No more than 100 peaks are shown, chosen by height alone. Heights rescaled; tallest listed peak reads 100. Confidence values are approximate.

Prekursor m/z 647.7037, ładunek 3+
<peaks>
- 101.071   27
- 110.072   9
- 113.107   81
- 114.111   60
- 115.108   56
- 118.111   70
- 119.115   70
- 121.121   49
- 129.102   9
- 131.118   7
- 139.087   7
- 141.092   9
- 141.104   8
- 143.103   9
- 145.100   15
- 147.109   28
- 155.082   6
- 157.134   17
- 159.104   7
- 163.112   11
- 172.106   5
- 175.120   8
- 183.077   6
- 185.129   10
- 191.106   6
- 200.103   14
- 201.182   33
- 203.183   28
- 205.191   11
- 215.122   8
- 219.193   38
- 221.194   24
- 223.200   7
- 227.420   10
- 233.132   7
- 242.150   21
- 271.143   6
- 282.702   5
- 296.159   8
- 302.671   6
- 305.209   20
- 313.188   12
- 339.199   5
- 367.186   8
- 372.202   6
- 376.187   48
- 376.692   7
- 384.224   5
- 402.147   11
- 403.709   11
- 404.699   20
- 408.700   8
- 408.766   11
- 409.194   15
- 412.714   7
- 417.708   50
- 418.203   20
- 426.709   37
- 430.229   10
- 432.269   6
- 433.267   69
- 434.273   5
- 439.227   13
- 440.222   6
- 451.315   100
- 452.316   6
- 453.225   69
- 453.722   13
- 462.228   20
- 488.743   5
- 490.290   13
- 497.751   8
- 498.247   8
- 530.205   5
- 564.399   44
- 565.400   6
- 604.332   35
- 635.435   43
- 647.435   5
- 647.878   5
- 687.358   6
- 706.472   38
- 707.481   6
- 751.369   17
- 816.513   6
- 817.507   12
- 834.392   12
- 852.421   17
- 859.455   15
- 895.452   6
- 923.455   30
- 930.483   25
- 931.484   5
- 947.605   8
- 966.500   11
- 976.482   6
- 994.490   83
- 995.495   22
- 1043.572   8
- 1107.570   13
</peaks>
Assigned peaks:
451.315 y1+
564.399 y2+
282.702 y2++
635.435 y3+
706.472 y4+
947.605 y6+
433.267 b1+
490.290 b2+
604.332 b3+
751.369 b4+
852.421 b5+
923.455 b6+
994.490 b7+
1107.570 b8+
817.507 y5-NH3+
834.392 b5-H2O+
859.455 b6-CH4SO+
930.483 b7-CH4SO+
976.482 b7-H2O+
1043.572 b8-CH4SO+
895.452 a6+
313.188 int. ALQ
384.224 int. AALQ
101.071 Q immonium
305.209 intact tag
113.107 reporter
114.111 reporter
115.108 reporter
118.111 reporter
119.115 reporter
121.121 reporter
434.273 b1+ M+1
452.316 y1+ M+1
565.400 y2+ M+1
707.481 y4+ M+1
931.484 b7-CH4SO+ M+1
995.495 b7+ M+1
ID: (+304.21)-QGNM(+15.99)TAALQAALK(+304.21) [0.99]
Modifications: an iTRAQ 8-plex tag on the N-terminus, oxidation on M4 and an iTRAQ 8-plex tag on K13 | Molecular formula: C69[13C]14H145N23[15N]2O25S | Theoretical neutral mass: 1940.0975 Da | Matched intensity: 56% | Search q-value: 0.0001 | Neutral mass: 1940.089 Da | Stretches of unproven order: none

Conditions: The sample comes from Capra hircus. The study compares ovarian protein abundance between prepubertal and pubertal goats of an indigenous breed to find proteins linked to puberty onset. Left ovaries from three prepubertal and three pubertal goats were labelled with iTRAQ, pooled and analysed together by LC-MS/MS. Sample details: strain: Anhui white goat; material: ovary; itraq mix: prepubertal and pubertal ovaries. Digestion was done with trypsin. MS used: Q Exactive HF.